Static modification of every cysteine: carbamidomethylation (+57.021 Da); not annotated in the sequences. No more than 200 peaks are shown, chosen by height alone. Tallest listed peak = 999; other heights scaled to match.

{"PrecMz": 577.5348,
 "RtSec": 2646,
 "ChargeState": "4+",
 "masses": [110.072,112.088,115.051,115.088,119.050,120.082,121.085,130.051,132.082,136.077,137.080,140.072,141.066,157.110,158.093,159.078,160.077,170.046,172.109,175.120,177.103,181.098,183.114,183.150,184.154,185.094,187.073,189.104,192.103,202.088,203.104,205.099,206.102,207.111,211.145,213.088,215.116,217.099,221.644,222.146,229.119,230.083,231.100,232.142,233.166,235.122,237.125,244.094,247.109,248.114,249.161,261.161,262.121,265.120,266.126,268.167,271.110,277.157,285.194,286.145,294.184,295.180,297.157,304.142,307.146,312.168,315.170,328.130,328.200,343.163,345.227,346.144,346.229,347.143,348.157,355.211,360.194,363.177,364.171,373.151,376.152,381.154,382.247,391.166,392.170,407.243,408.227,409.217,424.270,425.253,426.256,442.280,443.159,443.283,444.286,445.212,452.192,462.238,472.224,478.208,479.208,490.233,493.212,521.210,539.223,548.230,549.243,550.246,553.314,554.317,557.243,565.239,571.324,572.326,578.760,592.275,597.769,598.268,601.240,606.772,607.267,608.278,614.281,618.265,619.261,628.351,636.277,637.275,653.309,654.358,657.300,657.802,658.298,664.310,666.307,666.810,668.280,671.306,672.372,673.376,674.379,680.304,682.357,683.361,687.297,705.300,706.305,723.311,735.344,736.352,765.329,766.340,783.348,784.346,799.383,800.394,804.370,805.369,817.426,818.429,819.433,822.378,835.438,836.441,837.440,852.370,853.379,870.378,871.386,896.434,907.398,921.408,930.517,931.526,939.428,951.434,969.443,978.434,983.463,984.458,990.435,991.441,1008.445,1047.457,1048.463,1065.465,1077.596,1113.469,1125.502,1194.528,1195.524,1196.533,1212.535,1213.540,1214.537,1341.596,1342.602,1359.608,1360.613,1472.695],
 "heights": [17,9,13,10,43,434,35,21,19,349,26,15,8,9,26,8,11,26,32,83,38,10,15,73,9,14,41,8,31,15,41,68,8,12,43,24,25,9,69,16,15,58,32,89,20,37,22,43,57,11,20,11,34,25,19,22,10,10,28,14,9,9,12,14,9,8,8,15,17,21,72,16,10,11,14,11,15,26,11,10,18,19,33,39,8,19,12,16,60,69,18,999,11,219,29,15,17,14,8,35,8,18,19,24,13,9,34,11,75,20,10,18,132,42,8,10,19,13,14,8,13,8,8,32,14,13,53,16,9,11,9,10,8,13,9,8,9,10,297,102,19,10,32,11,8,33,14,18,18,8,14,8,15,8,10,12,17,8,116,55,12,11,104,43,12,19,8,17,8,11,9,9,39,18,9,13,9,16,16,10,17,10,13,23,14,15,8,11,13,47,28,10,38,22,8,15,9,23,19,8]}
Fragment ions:
175.120: y1
232.142: y2
345.227: y3
442.280: y4
221.644: y4++
571.324: y5
672.372: y6
835.438: y7
205.099: b2
262.121: b3
391.166: b4
490.233: b5
1125.502: b11
1212.535: b12
606.772: b12++
1359.608: b13
680.304: b13++
1472.695: b14
157.110: y1-H2O
158.093: y1-NH3
215.116: y2-NH3
328.200: y3-NH3
424.270: y4-H2O
425.253: y4-NH3
553.314: y5-H2O
277.157: y5-H2O++
654.358: y6-H2O
817.426: y7-H2O
409.217: y7-H2O++
930.517: y8-H2O
373.151: b4-H2O
472.224: b5-H2O
1194.528: b12-H2O
597.769: b12-H2O++
1341.596: b13-H2O
671.306: b13-H2O++
177.103: a2
462.238: a5
115.051: int GG
141.066: int AS-H2O
159.078: int AS
183.150: int PL-CO
185.094: int SP
187.073: int GE
203.104: int TE-CO
211.145: int PL
213.088: int TE-H2O
229.119: int EV
231.100: int TE
233.166: int FL-CO
235.122: int PH
237.125: int YT-CO
244.094: int QD
247.109: int YT-H2O
261.161: int FL
265.120: int YT
266.126: int HQ
268.167: int PLG
343.163: int GGEV
363.177: int PHQ
381.154: int HQD
452.192: int HQDA
478.208: int PHQD
549.243: int PHQDA
636.277: int PHQDAS
110.072: H immonium
112.088: R-NH3 immonium
120.082: F immonium
136.077: Y immonium
121.085: F immonium 13C
137.080: Y immonium 13C
184.154: int PL-CO 13C
206.102: b2 13C
222.146: y4++ 13C
248.114: int YT-H2O 13C
346.229: y3 13C
392.170: b4 13C
426.256: y4-NH3 13C
443.283: y4 13C
444.286: y4 13C2
479.208: int PHQD 13C
550.246: int PHQDA 13C
554.317: y5-H2O 13C
572.326: y5 13C
598.268: b12-H2O++ 13C
637.275: int PHQDAS 13C
673.376: y6 13C
674.379: y6 13C2
818.429: y7-H2O 13C
819.433: y7-H2O 13C2
836.441: y7 13C
837.440: y7 13C2
931.526: y8-H2O 13C
1195.524: b12-H2O 13C
1196.533: b12-H2O 13C2
1213.540: b12 13C
1214.537: b12 13C2
1342.602: b13-H2O 13C
1360.613: b13 13C
Plausible peptides: {"FGGEVSPHQDASFLYTEPLGR": "almost certain"}
Elemental formula: C104H151N27O33 | Calculated monoisotopic mass: 2306.0968 Da | Error: +5.8 ppm | From protein: Phytanoyl-CoA dioxygenase domain-containing protein 1 (PHYHD1, Q5SRE7) | Organism: Homo sapiens | Observed mass: 2306.110 Da | Order not shown by the fragments: F1-G2, S6-A11

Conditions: The sample is from Homo sapiens. MS2 fragmentation method: HCD.